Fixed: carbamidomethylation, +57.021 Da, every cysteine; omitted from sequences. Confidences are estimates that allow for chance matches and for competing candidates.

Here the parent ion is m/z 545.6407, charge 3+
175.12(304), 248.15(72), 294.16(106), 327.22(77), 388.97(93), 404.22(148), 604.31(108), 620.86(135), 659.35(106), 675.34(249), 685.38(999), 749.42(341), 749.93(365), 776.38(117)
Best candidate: HKELIQEIRNAGAR (0.90)
Modified residues: none; Matched intensity: 58%; Order taken from the database: H1-K2, L4-Q6, E7-A13
Peak identities: y12^2+ at 685.38; b6 at 749.42; y1 at 175.12; y11^2+ at 620.86; b2-H2O at 248.15

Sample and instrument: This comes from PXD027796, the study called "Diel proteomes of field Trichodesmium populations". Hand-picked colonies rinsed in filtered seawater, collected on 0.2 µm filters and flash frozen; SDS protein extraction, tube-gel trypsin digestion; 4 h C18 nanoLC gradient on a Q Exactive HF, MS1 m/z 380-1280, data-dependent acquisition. Recorded for this sample: organism: Trichodesmium; material: colonies of mixed morphology; setting: open ocean surface, subtropical Atlantic; extract: SDS protein extract, tryptic digest. Peptides were produced with trypsin as the protease. The instrument was Q Exactive HF.